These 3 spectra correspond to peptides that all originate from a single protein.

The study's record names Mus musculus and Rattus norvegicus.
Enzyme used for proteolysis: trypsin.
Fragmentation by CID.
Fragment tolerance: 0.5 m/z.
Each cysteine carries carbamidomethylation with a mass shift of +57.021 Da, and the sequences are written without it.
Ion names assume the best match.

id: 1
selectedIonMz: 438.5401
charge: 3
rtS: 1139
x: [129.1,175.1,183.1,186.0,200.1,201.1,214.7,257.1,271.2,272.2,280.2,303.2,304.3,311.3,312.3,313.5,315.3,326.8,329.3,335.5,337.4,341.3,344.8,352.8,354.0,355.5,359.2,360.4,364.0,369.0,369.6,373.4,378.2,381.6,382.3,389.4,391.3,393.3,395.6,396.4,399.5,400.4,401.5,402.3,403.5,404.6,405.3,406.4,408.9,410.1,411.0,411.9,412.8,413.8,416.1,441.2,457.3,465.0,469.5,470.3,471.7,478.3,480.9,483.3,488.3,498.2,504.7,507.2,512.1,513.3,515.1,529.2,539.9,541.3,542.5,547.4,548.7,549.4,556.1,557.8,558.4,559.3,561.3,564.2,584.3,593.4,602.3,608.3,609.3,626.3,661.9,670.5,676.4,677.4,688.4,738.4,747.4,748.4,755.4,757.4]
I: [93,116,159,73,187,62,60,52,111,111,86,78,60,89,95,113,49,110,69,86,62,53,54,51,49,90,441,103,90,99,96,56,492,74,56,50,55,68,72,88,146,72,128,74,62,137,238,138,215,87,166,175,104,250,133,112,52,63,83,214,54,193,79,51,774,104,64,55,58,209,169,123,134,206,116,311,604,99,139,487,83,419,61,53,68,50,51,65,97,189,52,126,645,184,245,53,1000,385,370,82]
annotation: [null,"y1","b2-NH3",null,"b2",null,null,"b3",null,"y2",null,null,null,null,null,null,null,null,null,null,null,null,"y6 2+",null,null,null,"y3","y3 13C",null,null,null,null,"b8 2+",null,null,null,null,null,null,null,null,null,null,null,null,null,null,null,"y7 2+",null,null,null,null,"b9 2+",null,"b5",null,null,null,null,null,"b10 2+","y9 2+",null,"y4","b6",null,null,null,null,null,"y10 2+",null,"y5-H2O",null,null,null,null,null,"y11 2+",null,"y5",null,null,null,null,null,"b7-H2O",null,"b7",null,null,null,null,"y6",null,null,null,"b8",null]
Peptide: AQGPSGQEAESPR (very high, 99%)

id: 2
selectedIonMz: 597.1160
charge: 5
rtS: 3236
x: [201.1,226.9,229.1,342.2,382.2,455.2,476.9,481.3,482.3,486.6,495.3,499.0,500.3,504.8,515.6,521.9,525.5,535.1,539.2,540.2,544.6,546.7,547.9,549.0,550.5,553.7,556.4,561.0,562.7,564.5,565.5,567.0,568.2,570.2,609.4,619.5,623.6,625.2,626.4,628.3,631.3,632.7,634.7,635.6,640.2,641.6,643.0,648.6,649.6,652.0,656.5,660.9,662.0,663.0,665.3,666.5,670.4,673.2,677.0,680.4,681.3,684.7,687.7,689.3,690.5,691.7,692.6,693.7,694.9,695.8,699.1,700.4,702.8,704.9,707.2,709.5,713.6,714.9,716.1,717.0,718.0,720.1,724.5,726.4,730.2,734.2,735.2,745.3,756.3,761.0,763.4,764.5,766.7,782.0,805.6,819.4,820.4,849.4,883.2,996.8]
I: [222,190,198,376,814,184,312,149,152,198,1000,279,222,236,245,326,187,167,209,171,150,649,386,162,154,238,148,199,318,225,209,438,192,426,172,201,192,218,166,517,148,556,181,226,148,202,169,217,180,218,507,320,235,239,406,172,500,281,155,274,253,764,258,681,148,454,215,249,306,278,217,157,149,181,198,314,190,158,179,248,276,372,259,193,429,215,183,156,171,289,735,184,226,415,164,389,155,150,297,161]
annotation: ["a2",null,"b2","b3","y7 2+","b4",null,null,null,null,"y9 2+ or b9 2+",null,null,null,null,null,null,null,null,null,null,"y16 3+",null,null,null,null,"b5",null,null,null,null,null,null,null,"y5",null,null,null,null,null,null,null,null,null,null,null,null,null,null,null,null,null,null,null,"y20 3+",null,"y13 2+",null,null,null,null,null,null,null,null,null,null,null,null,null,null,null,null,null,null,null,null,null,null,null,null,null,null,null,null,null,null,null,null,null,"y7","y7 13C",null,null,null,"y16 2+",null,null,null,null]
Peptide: DILITQM(+15.99)GTAQGVGLKPGPVPEPGAEPHR (very high, 99%)

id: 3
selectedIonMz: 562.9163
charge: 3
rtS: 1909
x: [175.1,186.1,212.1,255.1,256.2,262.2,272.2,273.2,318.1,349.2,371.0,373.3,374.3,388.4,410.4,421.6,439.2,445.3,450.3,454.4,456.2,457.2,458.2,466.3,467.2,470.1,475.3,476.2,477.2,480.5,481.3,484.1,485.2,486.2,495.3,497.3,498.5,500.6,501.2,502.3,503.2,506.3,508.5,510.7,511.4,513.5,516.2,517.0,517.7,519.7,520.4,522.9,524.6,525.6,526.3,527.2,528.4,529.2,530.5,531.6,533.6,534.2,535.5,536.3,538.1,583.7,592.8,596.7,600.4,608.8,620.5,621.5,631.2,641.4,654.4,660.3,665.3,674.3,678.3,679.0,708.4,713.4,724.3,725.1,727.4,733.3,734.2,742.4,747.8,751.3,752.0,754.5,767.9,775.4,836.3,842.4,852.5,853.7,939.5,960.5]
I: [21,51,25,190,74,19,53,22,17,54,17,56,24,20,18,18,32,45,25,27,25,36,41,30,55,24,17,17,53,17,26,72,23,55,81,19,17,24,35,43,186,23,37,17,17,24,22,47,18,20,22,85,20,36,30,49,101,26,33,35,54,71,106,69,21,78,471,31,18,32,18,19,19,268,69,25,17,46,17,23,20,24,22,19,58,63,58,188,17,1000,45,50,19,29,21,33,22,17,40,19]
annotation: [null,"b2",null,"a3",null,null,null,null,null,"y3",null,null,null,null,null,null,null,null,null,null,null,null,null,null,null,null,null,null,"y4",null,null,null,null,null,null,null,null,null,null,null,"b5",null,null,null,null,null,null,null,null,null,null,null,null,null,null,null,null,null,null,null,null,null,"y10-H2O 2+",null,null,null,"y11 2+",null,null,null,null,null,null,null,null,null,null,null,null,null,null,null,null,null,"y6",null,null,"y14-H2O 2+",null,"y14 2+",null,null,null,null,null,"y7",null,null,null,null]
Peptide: GQPGYPSSADYSQSSR (very high, 99%)

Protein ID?
Protein bassoon (Bsn, O88737, Mus musculus).